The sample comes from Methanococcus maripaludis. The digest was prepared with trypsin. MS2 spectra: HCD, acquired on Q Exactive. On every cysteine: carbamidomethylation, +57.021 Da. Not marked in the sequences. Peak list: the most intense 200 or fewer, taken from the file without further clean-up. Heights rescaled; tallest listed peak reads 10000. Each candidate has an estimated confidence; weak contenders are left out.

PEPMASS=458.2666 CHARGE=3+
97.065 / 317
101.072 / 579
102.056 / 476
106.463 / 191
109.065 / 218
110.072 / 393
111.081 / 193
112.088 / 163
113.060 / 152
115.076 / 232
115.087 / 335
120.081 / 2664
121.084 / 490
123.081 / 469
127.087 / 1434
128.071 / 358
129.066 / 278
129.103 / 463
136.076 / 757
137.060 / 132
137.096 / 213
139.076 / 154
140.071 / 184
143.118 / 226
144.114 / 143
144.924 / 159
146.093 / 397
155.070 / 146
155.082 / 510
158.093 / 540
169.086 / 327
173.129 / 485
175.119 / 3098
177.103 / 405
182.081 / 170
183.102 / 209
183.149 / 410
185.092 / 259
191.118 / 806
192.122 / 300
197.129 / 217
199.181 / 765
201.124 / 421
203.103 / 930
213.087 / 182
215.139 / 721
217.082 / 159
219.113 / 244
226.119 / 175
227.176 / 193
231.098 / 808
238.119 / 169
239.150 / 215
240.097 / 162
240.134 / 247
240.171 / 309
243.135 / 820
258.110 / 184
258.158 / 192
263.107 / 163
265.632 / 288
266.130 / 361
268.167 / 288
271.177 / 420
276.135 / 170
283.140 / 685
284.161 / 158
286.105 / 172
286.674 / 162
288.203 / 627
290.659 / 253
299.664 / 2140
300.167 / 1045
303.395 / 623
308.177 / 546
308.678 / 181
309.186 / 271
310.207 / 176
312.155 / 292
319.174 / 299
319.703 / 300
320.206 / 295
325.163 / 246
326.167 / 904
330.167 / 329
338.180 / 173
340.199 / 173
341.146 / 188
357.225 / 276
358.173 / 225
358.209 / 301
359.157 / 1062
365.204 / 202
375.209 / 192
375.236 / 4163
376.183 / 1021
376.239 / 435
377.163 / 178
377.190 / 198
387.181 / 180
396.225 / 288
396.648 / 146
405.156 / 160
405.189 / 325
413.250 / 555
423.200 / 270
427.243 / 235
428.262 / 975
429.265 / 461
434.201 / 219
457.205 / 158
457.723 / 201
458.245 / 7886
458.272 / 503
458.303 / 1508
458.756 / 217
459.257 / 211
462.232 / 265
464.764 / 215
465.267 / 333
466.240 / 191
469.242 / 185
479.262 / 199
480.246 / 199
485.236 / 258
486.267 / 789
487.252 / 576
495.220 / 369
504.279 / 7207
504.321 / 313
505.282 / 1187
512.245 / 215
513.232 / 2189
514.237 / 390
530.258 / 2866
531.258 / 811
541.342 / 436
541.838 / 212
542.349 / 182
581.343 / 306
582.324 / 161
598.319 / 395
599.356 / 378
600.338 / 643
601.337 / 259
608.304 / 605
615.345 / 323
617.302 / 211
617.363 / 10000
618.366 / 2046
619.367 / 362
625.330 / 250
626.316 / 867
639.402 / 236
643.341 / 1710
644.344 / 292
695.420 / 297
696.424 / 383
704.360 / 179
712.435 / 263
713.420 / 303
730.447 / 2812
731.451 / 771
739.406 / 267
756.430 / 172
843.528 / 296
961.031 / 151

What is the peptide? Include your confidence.
TEQK[Carbamyl]IILESIR - probable

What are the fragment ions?
617.363 is y5, 504.279 is y4, 375.236 is y3, 175.119 is y1, 530.258 is b4, 730.447 is y6, 513.232 is b4-17, 618.366 is y5 M+1, 643.341 is b5, 505.282 is y4 M+1, 359.157 is b3, 300.167 is int QK[Carbamyl], 203.103 is a2, 626.316 is b5-17, 243.135 is int LE, 531.258 is b4 M+1, 231.098 is b2, 486.267 is y4-18, 731.451 is y6 M+1, 199.181 is int II-28, 215.139 is int LE-28, 600.338 is y5-17, 288.203 is y2, 101.072 is Q immonium, 487.252 is y4-17, 413.250 is int QK[Carbamyl]I, 158.093 is y1-17, 173.129 is int SI-28, 102.056 is E immonium, 376.239 is y3 M+1, 201.124 is int SI, 271.177 is y2-17, 514.237 is b4-17 M+1, 599.356 is y5-18, 619.367 is y5 M+2, 330.167 is int LES, 615.345 is a5, 713.420 is y6-17, 358.209 is y3-17, 843.528 is y7, 644.344 is b5 M+1, 312.155 is int LES-18, 265.632 is b4(2+), 357.225 is y3-18, 309.186 is y5(2+), 739.406 is b6-17, 712.435 is y6-18, 601.337 is y5-17 M+1, 625.330 is b5-18, 512.245 is b4-18, 227.176 is int II, 341.146 is b3-18, 258.110 is int EQ, 213.087 is b2-18, 756.430 is b6, 112.088 is R-17 immonium, 240.097 is int EQ-18, 217.082 is int ES

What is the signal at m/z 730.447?
At m/z 730.447: y6, corresponding to the last 6 residues (ILESIR), charge 1+.